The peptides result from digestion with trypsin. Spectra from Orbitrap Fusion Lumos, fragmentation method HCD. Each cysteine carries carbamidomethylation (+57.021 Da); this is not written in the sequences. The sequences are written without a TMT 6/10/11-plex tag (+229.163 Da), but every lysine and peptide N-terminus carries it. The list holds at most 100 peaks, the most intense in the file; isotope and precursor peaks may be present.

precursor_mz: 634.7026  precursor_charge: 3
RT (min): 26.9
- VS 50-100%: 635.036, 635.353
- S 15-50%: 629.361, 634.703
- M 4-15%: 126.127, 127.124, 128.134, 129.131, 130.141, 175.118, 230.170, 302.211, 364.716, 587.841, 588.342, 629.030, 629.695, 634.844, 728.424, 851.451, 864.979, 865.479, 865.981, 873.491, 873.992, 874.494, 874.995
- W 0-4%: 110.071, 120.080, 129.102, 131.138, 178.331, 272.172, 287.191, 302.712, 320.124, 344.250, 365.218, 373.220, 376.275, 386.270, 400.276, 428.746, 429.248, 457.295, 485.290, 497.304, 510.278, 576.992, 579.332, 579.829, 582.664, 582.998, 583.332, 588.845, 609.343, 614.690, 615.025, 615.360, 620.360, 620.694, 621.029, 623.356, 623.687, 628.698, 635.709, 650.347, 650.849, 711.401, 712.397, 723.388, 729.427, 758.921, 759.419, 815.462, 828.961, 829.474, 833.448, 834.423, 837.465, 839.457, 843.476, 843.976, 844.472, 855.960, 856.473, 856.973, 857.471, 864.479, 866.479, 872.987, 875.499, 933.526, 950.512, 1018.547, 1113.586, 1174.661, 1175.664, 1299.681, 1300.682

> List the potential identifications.
RQVDQLTNDKAR [secure, 99%]

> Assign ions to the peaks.
y1+ +R = 175.118; y3++ +KA = 302.211; y6+ +TND = 933.526; y8+ +QL = 1174.661; y8++ = 587.841; y11++ +QVD = 758.921; b1+ +R = 386.270; b4+ +QVD = 728.424; b4++ = 364.716; b5+ +Q = 856.473; b5++ = 428.746; b6++ +L = 485.290; b9+ +TND = 1299.681; b9++ = 650.347; b10++ +K = 828.961; b11++ +A = 864.479; y5-NH3+ = 815.462; y8-NH3++ = 579.332; b2-NH3+ = 497.304; b4-NH3+ = 711.401; b5-NH3+ = 839.457; p-H2O+++ = 628.698; p-NH3+++ = 629.030; p+++ = 634.703; tag ion = 230.170; tag reporter = 126.127; tag reporter = 127.124; tag reporter = 128.134; tag reporter = 129.131; tag reporter = 130.141; tag reporter = 131.138; y3++ iso1 = 302.712; b4++ iso1 = 365.218; b5++ iso1 = 429.248; y8-NH3++ iso1 = 579.829; y8++ iso1 = 588.342; y8++ iso2 = 588.845; b9++ iso1 = 650.849; b4+ iso1 = 729.427; b5+ iso1 = 857.471; y8+ iso1 = 1175.664; b9+ iso1 = 1300.682

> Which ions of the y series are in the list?
y1, y3, y6, y8 and y11.

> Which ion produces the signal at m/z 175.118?
m/z 175.118 is identified as y1+, representing the last residue (R), charge 1+.

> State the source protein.
Vimentin (VIM, P08670), residues 159 to 170.

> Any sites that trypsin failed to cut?
2, namely after R1 and K10.